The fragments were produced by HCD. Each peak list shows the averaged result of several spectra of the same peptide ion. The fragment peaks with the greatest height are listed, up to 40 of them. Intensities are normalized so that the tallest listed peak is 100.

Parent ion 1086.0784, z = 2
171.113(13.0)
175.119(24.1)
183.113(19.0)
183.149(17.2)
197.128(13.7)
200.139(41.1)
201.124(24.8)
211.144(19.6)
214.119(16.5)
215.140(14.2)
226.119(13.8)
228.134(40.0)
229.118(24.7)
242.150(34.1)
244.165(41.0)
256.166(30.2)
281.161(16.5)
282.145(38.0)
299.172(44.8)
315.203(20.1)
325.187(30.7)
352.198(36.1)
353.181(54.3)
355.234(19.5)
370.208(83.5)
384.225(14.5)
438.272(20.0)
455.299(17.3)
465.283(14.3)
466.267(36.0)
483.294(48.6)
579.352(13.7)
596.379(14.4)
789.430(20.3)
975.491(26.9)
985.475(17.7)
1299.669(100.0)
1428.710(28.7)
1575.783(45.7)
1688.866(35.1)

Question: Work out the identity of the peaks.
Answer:
internal VA 171.113
internal PV 197.128
a2 200.139
internal NV 214.119
b2 228.134
internal VAA 242.150
y2 244.165
internal AAI 256.166
b3-H2O 281.161
b3-NH3 282.145
b3 299.172
y3 315.203
internal PVQ 325.187
b4-H2O 352.198
b4-NH3 353.181
internal VAAI 355.234
b4 370.208
a5 455.299
b5-H2O 465.283
b5-NH3 466.267
b5 483.294
b6-NH3 579.352
b6 596.379
y8 789.430
y10 975.491
y13 1299.669
y14 1428.710
y15 1575.783
y16 1688.866

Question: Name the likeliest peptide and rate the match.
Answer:
1) QVAAIIFEPVQGEGGFNVAPK (confidence 99%)